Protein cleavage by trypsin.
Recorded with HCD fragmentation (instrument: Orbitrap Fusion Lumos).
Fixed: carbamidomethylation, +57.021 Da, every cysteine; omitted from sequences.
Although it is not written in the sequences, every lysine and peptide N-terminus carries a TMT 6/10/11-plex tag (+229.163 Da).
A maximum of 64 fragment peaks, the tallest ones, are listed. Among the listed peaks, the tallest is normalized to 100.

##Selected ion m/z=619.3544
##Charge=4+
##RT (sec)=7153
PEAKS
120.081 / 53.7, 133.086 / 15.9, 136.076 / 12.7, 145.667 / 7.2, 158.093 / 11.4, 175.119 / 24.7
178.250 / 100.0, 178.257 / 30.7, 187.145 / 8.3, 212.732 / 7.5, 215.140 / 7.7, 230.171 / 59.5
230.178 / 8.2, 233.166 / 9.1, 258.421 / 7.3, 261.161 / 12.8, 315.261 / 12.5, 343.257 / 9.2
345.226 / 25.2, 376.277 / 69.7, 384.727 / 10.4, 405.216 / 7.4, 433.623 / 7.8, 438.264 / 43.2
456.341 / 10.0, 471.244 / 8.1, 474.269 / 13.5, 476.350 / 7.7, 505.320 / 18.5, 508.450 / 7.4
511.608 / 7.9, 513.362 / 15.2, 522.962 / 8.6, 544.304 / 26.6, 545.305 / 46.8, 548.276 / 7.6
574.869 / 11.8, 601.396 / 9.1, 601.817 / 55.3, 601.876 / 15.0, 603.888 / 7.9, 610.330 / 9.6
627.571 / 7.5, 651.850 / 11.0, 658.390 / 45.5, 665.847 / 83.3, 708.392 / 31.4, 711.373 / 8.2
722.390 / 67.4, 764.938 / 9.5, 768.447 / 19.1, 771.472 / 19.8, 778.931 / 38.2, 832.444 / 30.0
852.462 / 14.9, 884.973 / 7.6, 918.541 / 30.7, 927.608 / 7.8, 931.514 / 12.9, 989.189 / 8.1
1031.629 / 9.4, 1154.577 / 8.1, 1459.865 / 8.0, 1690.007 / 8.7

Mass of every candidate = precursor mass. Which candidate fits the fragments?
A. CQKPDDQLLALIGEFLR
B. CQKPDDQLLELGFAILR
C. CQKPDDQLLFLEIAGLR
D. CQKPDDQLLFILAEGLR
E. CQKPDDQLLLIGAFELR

Candidate D: CQKPDDQLLFILAEGLR. For the b and y ions, the match counts are 9 for A, 9 for B, 13 for C, 15 for D and 9 for E.

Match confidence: near certain, 99%
Ion assignments: 120.081 is imm. F, 158.093 is y1-NH3, 175.119 is y1, 230.171 is tag ion, 233.166 is internal LF-CO, 261.161 is internal LF, 345.226 is y3, 438.264 is b3^2, 474.269 is y4, 544.304 is b5^2, 545.305 is y5, 601.817 is b6^2, 658.390 is y6, 665.847 is b7^2, 722.390 is b8^2, 771.472 is y7, 778.931 is b9^2, 852.462 is b10^2, 918.541 is y8, 1031.629 is y9